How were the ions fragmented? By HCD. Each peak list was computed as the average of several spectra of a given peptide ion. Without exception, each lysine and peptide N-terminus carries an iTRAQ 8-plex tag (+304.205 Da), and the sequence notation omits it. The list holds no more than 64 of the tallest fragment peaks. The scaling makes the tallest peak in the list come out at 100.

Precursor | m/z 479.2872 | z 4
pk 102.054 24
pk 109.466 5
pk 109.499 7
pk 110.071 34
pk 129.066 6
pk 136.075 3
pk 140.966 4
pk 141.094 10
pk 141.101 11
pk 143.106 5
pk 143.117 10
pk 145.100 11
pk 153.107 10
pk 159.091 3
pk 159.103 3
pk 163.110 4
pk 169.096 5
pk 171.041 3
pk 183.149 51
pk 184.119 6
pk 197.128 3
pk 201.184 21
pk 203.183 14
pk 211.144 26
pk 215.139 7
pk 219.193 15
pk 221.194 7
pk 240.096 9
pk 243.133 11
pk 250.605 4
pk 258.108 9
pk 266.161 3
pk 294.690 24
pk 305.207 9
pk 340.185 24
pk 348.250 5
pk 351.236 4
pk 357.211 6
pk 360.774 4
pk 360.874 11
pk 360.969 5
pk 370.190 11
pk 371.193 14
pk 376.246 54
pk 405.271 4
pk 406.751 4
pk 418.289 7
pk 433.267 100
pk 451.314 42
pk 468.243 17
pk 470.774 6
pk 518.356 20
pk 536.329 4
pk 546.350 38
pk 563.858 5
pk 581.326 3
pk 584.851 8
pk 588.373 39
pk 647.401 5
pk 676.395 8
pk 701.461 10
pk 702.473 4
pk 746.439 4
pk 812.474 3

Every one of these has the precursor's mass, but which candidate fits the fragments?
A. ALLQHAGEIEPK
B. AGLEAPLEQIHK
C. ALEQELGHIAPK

B

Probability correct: 99%
Annotation: y1 = 451.31; y2 = 588.37; y2++ = 294.69; y3 = 701.46; y3++ = 351.24; y6++ = 536.33; y7++ = 584.85; b1 = 376.25; b2 = 433.27; b3 = 546.35; b5 = 746.44; y4-NH3 = 812.47; y4-NH3++ = 406.75; y5-H2O++ = 470.77; a1 = 348.25; a2 = 405.27; a3 = 518.36; int AP-CO = 141.10; int AP = 169.10; int PL-CO = 183.15; int PL = 211.14; int LE-CO = 215.14; int EQ-H2O = 240.10; int LE = 243.13; int EQ = 258.11; int PLE = 340.19; int LEQ = 371.19; int PLEQ = 468.24; int PLEQI = 581.33; E immonium = 102.05; H immonium = 110.07; tag ion = 305.21; y3 iso1 = 702.47